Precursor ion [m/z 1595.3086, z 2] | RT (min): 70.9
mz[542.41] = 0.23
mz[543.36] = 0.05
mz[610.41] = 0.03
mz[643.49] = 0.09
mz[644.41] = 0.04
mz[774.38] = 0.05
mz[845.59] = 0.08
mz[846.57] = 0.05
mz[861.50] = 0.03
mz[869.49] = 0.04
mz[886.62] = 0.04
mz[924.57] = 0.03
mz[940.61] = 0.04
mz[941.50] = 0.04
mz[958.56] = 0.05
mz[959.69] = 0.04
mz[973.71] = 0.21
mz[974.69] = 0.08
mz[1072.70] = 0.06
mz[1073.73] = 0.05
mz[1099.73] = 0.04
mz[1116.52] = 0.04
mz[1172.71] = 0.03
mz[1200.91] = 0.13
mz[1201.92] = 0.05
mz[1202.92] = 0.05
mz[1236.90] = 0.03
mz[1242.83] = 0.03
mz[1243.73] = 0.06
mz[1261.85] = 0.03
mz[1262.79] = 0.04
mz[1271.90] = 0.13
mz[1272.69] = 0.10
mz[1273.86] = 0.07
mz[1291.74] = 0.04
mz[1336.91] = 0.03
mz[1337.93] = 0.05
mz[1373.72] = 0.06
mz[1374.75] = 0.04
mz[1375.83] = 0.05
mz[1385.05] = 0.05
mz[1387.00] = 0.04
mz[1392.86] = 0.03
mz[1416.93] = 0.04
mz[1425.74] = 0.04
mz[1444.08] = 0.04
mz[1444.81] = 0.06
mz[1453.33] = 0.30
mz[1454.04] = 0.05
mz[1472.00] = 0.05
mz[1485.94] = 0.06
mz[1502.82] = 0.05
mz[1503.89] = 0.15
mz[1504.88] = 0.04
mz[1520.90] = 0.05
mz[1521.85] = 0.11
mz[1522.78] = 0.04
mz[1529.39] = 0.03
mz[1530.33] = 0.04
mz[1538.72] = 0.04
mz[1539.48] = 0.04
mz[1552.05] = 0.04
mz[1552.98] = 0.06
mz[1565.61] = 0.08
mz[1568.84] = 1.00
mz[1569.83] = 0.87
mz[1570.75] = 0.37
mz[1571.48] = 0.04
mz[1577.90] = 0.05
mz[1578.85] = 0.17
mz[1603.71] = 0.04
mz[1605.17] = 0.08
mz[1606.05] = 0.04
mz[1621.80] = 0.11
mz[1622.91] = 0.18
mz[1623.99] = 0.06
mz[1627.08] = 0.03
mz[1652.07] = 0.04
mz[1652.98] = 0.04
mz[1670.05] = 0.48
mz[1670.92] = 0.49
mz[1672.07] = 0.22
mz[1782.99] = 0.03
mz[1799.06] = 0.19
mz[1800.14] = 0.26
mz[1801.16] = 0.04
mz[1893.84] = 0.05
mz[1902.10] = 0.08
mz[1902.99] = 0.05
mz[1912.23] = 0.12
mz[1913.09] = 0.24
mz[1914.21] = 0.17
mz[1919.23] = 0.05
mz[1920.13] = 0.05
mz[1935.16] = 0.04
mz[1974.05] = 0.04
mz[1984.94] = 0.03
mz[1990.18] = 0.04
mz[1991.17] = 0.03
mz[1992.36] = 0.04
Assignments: y5 = 542.41; y5 M+1 = 543.36; b6 = 610.41; y6 = 643.49; y6 M+1 = 644.41; y8 = 845.59; b8-NH3 = 869.49; b8 = 886.62; b9-NH3 = 940.61; y9 = 973.71; y9 M+1 = 974.69; y10 = 1072.70; y11 = 1200.91; y11 M+1 = 1201.92; b12-NH3 = 1261.85; y12 = 1271.90; b13-H2O = 1373.72; y13 = 1385.05; y14 = 1472.00; b14-H2O = 1502.82; b14-NH3 = 1503.89; b14-NH3 M+1 = 1504.88; b14 = 1520.90; y15 = 1568.84; y15 M+1 = 1569.83; b15 = 1621.80; y16-H2O = 1652.07; y16 = 1670.05; y16 M+1 = 1670.92; y17 = 1799.06; y17 M+1 = 1800.14; b18-NH3 = 1902.10; b18-NH3 M+1 = 1902.99; y18 = 1912.23; b18 = 1919.23; b18 M+1 = 1920.13; b19 = 1990.18; b19 M+1 = 1991.17
Suggested sequence: NGNPNLLYAGTYLETPSLAQVQAMTPAQAR (confident)
PTMs: none
Elemental formula: C139H221N39O45S
Precursor error: +3.2 ppm
Explained intensity: 57%
Bond coverage: 15 of 29
Source protein: Pilus assembly protein FimV (BAE27_00580, A0A1E7YR21)
Observed mass: 3188.603 Da
Order not shown by the fragments: N1-L6, L7-Y8, A9-Y12, A23-M24, P26-R30

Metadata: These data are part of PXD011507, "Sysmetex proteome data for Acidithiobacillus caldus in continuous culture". The origin of the sample is Acidithiobacillus caldus. Reference proteome of the acidophilic sulfur-oxidising bacterium Acidithiobacillus caldus grown axenically in continuous culture, part of a biomining project studying planktonic and biofilm cells of single and mixed acidophile cultures on chalcopyrite. The sample: strain: DSM 8584; genome: GCF_000175575.2; setting: axenic continuous culture, 38 °C; medium: Mackintosh basal salt medium with 5 mM potassium tetrathionate, pH 2.0. Digestion of the proteins employed trypsin. Setup: LTQ Orbitrap Elite, CID. Low-resolution MS/MS; allow 0.5 m/z on fragment masses.